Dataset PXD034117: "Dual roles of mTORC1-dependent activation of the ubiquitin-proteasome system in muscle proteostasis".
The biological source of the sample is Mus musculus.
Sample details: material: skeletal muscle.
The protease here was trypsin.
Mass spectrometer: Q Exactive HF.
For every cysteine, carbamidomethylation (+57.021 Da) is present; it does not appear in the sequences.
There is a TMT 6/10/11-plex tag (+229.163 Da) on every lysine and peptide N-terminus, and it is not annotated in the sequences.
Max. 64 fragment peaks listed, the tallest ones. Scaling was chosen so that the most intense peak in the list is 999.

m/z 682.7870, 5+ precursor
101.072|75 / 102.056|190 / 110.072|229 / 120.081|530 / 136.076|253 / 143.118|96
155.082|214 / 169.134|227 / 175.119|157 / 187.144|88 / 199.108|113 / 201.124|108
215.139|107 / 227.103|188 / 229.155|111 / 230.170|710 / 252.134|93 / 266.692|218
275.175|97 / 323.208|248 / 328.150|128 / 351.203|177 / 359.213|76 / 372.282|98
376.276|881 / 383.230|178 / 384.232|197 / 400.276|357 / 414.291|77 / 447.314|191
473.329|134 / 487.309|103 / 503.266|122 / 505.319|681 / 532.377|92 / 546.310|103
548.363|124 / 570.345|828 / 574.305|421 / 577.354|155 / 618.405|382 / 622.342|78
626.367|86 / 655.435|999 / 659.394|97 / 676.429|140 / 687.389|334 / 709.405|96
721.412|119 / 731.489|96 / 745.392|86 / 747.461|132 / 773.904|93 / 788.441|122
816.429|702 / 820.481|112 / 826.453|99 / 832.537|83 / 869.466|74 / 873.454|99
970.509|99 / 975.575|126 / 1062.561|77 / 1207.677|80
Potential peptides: {"GESALEPGPVPETPAGGPVHAVTVVTLLEK": "very likely, 90%"}
Mods: only the fixed ones
Molecular formula: C148[13C]8H255N35[15N]2O47
Theoretical neutral mass: 3408.8910 Da
Mass error: +2.2 ppm
Bond coverage: 10 of 29
Protein match: Caveolae-associated protein 3 (Cavin3, Q91VJ2)
Neutral mass: 3408.899 Da
Labelled peaks: 102.06: imm E, 110.07: imm H, 230.17: tag ion, 252.13: internal PGP, 328.15: internal PET, 351.20: internal PGPV, 376.28: y1, 487.31: y2-H2O, 503.27: b3, 505.32: y2, 546.31: a4, 574.31: b4, 618.41: y3, 659.39: a5, 687.39: b5, 731.49: y4, 788.44: a6, 816.43: b6, 832.54: y5, 970.51: b8